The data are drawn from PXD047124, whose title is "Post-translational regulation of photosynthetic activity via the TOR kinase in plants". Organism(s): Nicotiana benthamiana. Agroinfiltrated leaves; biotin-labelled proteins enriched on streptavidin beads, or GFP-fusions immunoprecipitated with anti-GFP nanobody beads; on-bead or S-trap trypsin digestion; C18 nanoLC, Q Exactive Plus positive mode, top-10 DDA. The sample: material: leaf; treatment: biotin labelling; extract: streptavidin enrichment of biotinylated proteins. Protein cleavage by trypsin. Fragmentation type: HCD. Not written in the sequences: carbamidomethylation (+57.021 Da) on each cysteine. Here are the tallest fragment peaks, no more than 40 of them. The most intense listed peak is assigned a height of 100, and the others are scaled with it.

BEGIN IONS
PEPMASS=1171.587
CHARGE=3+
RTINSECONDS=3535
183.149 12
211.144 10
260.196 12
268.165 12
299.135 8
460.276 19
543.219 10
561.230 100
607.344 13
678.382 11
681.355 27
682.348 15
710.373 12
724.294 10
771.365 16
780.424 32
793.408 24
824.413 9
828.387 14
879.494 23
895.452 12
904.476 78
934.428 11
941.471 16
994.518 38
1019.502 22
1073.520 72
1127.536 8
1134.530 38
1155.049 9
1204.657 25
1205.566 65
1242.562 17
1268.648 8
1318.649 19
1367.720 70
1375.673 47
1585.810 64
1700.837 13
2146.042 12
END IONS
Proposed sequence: VAGGPLGEVVDPLYPGGSFDPLGLADDPEAFAELK, probability 99%
PTMs: none | Chemical formula: C161H242N36O52 | Monoisotopic mass: 3511.7399 Da | Cleavages seen: 18 of 34 | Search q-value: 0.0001 | Neutral mass: 3511.739 Da | Order not fixed by the main ion series: V1-E8, P12-L13, P15-F19, P21-L22, P28-E29, A32-E33, L34-K35
Marked peaks: 183.149 -> int(PL-CO), 211.144 -> int(PL), 260.196 -> y2, 268.165 -> int(GPL), 299.135 -> int(PGGS), 460.276 -> y4, 561.230 -> int(PGGSFD), 607.344 -> y5, 678.382 -> y6, 681.355 -> b8, 780.424 -> b9, 793.408 -> y15^2+, 879.494 -> b10, 904.476 -> y8, 994.518 -> b11, 1019.502 -> y9, 1073.520 -> y21^2+, 1134.530 -> y10, 1155.049 -> y22^2+, 1204.657 -> b13, 1205.566 -> y11, 1318.649 -> y12, 1367.720 -> b14, 1375.673 -> y13, 1585.810 -> y15, 1700.837 -> y16, 2146.042 -> y21